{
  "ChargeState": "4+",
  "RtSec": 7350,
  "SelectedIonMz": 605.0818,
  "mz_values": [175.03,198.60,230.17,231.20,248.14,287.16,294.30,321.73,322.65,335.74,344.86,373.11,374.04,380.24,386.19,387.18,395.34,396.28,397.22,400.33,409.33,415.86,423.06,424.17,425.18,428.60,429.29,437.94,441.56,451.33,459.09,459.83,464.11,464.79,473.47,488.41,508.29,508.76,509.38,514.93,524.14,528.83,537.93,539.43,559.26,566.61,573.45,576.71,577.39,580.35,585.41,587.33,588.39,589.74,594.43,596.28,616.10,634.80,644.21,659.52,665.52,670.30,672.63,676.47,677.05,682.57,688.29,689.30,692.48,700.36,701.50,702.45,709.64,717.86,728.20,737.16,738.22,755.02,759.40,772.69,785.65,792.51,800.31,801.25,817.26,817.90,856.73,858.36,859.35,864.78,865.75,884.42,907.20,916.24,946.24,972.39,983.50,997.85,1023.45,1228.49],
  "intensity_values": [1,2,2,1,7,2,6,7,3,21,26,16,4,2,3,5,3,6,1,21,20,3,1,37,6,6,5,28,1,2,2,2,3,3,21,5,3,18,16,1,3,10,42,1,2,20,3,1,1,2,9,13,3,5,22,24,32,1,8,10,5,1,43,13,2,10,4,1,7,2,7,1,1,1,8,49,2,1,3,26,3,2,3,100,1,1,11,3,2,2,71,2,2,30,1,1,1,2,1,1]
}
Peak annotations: y3++ 294.30 | b7++ 344.86 | y2+ or b10++ 473.47 | y7++ 580.35 | b12-H2O++ 585.41 | y3+ 587.33 | y3+ isotope 588.39 | b12++ 594.43 | y8++ 616.10 | y4+ 644.21 | b7+ 688.29 | b7+ isotope 689.30 | y5+ 701.50 | y5+ isotope 702.45 | y10++ 737.16 | y13-H2O++ 856.73 | b9+ 858.36 | b9+ isotope 859.35 | y13++ 865.75 | b17++ 916.24
Best candidate: VLGESMAGISQNAK(tmt)TGGNPK(tmt) (probable)
Mods: a TMT 6/10/11-plex tag on K14 and a TMT 6/10/11-plex tag on K20; Molecular formula: C97[13C]8H179N27[15N]2O33S; Share of listed intensity explained: 33%; Backbone bonds with an ion: 8 of 19; Organism: Mus musculus; Order taken from the database: V1-A7, G8-I9, Q11-N12, K14-T15, N18-K20

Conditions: Sample species: Mus musculus. Hippocampus lysis, trypsin digestion, TMT 10-plex labelling, pooling, C18 cleanup, sequential TiO2/Fe-NTA phosphoenrichment (flow-through for total proteome), high-pH reversed-phase fractionation; DDA on Orbitrap Eclipse with HCD MS2 or SPS MS3. Experimental condition: strain: C57BL/6J background; material: hippocampus; time: postnatal day 20; extract: total proteome (phospho-enrichment flow-through), high-pH reversed-phase fraction; tmt mix: 5 control and 5 Ndr1/2 double knockout hippocampi; fraction: high-pH fraction 4. Digestion protease: trypsin. Mass spectrometer Orbitrap Eclipse, fragmentation CID. The fragment scans are low resolution (about ±0.5 m/z).